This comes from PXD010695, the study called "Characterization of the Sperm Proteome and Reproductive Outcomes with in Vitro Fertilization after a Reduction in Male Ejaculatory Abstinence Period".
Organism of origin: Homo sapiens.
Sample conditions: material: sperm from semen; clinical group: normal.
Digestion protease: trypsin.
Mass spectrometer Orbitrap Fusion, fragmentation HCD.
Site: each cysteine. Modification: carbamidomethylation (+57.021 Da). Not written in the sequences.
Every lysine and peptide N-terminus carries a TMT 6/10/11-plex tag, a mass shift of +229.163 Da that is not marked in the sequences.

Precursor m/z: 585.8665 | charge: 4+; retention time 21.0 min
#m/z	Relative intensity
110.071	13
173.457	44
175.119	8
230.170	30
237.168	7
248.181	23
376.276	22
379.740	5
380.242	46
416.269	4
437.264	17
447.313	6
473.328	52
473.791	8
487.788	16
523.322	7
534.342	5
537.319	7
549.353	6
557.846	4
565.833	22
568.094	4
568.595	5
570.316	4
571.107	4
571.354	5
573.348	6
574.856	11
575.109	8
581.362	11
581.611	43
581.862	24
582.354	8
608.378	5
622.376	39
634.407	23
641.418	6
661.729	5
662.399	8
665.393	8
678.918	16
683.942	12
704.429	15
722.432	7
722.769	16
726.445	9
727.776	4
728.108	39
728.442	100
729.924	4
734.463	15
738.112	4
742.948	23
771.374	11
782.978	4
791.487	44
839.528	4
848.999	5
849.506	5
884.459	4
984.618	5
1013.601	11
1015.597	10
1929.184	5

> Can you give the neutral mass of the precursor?
By the relation M = (m/z − 1.00728) × 4, M is 2339.437 Da.

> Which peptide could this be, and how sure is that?
1. GKN[+0.9840]NTVGLIQLNRPK - 0.95

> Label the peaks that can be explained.
- y2, 473.328
- b3++, 380.242
- y12++, 791.487
- precursor-NH3++++, 581.611
- b8++, 622.376
- cleaved tag, 230.170
- precursor-NH3++++ 13C, 581.862
- b10++, 742.948
- y9++, 634.407
- y1, 376.276
- b7++, 565.833
- b4++, 437.264
- b5++, 487.788
- b9++, 678.918
- y11++, 734.463
- y10++, 683.942
- precursor-H2O++++, 581.362
- y4-NH3, 726.445
- y2++, 237.168
- b6++, 537.319
- y7++, 549.353
- y13++ 13C, 849.506
- y6, 984.618
- y13++, 848.999
- y5-NH3, 839.528
- y12-NH3++, 782.978

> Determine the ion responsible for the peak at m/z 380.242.
The ion at m/z 380.242 is b3++, corresponding to the first 3 residues (GKN), charge 2+.

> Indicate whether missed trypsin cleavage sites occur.
It contains 1, located after K2.

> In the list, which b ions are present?
b3, b4, b5, b6, b7, b8, b9 and b10.